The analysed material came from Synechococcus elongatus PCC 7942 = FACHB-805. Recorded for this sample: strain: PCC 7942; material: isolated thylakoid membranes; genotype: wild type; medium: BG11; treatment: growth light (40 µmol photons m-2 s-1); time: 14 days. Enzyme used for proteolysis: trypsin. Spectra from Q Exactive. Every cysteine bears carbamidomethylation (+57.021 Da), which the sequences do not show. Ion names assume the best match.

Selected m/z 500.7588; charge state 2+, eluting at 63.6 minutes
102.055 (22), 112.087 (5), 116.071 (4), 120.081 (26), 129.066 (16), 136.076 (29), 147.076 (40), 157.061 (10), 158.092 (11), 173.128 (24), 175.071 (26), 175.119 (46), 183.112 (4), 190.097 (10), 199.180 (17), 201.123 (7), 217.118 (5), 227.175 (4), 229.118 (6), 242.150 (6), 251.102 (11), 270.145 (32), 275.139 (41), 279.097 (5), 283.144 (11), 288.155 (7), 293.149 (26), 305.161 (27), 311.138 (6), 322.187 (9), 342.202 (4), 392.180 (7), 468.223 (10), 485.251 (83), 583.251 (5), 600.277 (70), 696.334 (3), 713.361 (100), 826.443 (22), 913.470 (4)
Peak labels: 175.119 y1 +R, 322.187 y2 +F, 485.251 y3 +Y, 600.277 y4 +D, 713.361 y5 +L, 826.443 y6 +I, 913.470 y7 +S, 175.071 b2 +SS, 288.155 b3 +I, 158.092 y1-17, 305.161 y2-17, 468.223 y3-17, 583.251 y4-17, 696.334 y5-17, 157.061 b2-18, 270.145 b3-18, 147.076 a2, 173.128 int(SI-28), 183.112 int(SI-18), 199.180 int(IL-28), 201.123 int(SI), 227.175 int(IL), 229.118 int(LD), 251.102 int(DY-28), 279.097 int(DY), 283.144 int(YF-28), 311.138 int(YF), 342.202 int(ILD), 392.180 int(LDY), 112.087 imm(R-17), 120.081 imm(F), 136.076 imm(Y)
What it could be:
1) SSILDYFR	99%
Molecular formula: C46H69N11O14
Calculated mass: 999.5025 Da
Bond coverage: 7 of 7
Order not shown by the fragments: none